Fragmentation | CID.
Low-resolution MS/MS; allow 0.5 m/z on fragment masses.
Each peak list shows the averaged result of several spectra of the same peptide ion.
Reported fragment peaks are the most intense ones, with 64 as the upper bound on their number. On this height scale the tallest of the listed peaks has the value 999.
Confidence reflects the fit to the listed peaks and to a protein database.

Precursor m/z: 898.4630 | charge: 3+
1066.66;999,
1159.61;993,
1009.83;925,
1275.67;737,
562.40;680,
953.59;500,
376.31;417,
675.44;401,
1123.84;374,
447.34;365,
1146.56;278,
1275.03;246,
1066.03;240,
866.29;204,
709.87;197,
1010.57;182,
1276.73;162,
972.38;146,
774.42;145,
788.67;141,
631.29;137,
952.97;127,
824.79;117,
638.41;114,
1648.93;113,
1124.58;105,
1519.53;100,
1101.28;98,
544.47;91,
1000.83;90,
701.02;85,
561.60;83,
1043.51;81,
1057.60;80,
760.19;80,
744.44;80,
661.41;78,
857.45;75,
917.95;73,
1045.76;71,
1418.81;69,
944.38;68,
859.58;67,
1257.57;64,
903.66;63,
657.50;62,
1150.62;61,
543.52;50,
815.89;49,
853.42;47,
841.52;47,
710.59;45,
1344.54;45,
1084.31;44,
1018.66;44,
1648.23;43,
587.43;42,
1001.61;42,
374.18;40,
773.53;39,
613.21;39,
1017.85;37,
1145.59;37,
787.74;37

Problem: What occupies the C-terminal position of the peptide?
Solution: Lysine (K).

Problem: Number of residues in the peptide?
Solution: A total of 20 residues.

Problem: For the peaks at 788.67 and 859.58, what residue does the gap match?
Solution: Spacing 70.91 -> alanine (A), residue mass 71.04.

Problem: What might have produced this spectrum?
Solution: [TMT6plex]-VNAM[Oxidation]IEDQEPFEGEALLDAK[TMT6plex]
Reliability: confident

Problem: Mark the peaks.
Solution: 376.31 y1; 447.34 y2; 562.40 y3; 638.41 b9^2+; 657.50 y4-18; 675.44 y4; 701.02 y11-18^2+; 709.87 y11^2+; 774.42 b5 or y12^2+; 788.67 y5; 815.89 b12-18^2+; 824.79 b12^2+; 841.52 y6-18; 853.42 b13^2+; 859.58 y6; 917.95 b14^2+; 944.38 b15-18^2+; 953.59 b15^2+; 1009.83 b16^2+; 1018.66 b7; 1045.76 y8; 1057.60 b17-18^2+; 1066.66 b17^2+; 1123.84 b18^2+; 1146.56 b8; 1150.62 b19-18^2+; 1159.61 b19^2+; 1257.57 b9-18; 1275.67 b9; 1276.73 b9 M+1; 1418.81 y11; 1648.93 b12

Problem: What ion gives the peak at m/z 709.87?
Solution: The peak at m/z 709.87 belongs to y11^2+, i.e. the last 11 residues (PFEGEALLDAK), charge 2+.